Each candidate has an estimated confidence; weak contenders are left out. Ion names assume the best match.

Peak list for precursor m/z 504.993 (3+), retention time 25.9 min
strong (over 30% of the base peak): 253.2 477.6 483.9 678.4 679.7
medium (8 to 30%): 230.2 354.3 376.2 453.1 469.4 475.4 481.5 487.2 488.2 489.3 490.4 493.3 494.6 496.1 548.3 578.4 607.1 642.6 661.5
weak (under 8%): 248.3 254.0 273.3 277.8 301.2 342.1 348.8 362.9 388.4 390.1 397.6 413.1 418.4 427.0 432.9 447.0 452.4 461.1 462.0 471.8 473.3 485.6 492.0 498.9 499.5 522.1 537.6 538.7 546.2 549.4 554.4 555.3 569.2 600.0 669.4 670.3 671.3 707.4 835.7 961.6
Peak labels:
* 376.2 = y1
* 477.6 = y2
* 548.3 = y3
* 661.5 = y4
* 607.1 = y8++
* 301.2 = b1
* 554.4 = b3
* 362.9 = b4++
* 427.0 = b5++
* 549.4 = y3 isotope
Likeliest peptide: [TMT6plex]-APRK[Acetyl]QLATK[TMT6plex]
Estimated probability: 99%
Elemental formula: C62[13C]8H123N17[15N]2O17
Calculated mass: 1511.9553 Da
Intensity explained: 15%
Bonds covered: 7 of 8
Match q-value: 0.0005
Neutral mass: 1511.957 Da

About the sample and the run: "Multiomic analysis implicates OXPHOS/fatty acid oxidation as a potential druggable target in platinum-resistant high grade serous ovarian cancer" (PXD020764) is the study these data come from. Sampled organism(s): Homo sapiens. The sample: material: cells; health: high grade serous ovarian cancer; extract: acetyl-lysine peptide enrichment (acetylome); multiplexed conditions: cell line pairs (platinum-sensitive and resistant), carboplatin 8 h, 24 h or vehicle, plus bridge channel. Digestion enzyme: trypsin. The measurements used Orbitrap Fusion as the mass spectrometer and CID for fragmentation. Fragment masses are of low resolution, good to about 0.5 m/z.